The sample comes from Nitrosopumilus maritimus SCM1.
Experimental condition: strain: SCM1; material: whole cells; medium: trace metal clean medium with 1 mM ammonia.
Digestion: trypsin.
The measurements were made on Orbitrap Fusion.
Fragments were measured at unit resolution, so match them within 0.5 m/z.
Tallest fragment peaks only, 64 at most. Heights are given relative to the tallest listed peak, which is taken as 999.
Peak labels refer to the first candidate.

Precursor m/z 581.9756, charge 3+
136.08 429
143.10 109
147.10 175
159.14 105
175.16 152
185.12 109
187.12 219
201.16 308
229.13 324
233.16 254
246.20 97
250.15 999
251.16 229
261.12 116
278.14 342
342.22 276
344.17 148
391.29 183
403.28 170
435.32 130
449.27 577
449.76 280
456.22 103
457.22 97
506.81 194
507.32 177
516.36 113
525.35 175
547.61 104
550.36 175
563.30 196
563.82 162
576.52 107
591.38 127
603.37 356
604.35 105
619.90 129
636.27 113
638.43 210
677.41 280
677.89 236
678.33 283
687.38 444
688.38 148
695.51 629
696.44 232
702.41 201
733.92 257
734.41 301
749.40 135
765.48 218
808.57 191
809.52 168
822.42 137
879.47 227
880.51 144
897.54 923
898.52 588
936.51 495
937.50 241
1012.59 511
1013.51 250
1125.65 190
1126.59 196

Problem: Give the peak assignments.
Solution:
  175.16 y1 +R
  435.32 y3 +FI
  550.36 y4 +D
  687.38 y5 +H
  344.17 y5 2+
  897.54 y7 +PI
  449.27 y7 2+
  1012.59 y8 +D
  506.81 y8 2+
  1125.65 y9 +I
  563.30 y9 2+
  619.90 y10 2+ +I
  677.41 y11 2+ +D
  733.92 y12 2+ +L
  278.14 b2 +NY
  391.29 b3 +L
  261.12 b2-NH3
  250.15 a2
  591.38 a5
  136.08 immonium Y
  688.38 y5 isotope
  898.52 y7 isotope
  1013.51 y8 isotope

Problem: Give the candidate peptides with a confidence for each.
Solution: NYLDIIDPIHDFIR
Confidence: 99%

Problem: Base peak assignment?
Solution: The signal at m/z 250.15 corresponds to a2, namely the first 2 residues (NY), charge 1+, minus CO.

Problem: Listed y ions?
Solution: y1, y3, y4, y5, y7, y8, y9, y10, y11 and y12.